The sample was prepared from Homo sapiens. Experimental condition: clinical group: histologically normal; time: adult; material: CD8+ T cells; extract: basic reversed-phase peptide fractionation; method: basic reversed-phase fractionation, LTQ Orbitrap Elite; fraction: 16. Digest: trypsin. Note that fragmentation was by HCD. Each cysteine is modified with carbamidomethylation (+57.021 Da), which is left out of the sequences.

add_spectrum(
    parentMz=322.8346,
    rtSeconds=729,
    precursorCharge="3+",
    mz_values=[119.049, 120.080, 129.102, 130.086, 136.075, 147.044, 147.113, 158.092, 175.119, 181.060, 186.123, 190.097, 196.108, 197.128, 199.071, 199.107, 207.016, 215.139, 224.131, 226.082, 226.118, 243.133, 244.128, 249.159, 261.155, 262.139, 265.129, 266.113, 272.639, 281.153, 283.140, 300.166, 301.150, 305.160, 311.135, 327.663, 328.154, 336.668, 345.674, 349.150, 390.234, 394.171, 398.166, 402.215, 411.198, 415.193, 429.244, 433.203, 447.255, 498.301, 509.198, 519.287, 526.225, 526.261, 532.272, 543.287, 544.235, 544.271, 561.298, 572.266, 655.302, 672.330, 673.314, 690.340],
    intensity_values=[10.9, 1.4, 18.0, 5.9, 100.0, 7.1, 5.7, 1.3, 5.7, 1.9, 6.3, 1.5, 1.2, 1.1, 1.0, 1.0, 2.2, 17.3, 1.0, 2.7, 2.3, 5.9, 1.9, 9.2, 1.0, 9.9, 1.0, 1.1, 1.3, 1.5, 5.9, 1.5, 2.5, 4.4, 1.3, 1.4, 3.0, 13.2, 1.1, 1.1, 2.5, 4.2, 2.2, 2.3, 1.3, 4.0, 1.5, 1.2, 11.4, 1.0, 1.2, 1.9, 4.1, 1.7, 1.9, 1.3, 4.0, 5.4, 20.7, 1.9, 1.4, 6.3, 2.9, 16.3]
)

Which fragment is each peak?
y1 = 147.113; y2 = 262.139; y3 = 390.234; y4 = 447.255; y4^2 = 224.131; y5 = 561.298; y5^2 = 281.153; y6 = 690.340; y6^2 = 345.674; y7^2 = 402.215; y1-18 = 129.102; y1-17 = 130.086; y2-18 = 244.128; y4-18 = 429.244; y5-18 = 543.287; y5-17 = 544.271; y5-17^2 = 272.639; y6-18 = 672.330; y6-17 = 673.314; y6-18^2 = 336.668; a2 = 249.159; internal GK = 186.123; internal LE-28 = 215.139; internal LE = 243.133; internal NGK = 300.166; internal GKD = 301.150; internal NGKD = 415.193; Imm-Y = 136.075

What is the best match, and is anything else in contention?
{"YLENGKDK": "99%"}

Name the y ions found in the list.
y1, y2, y3, y4, y5, y6 and y7.

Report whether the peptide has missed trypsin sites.
1 (after K6).

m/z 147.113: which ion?
The signal at m/z 147.113 corresponds to y1, namely the last residue (K), charge 1+.

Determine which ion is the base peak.
m/z 136.075 corresponds to Imm-Y, i.e. the immonium ion of tyrosine.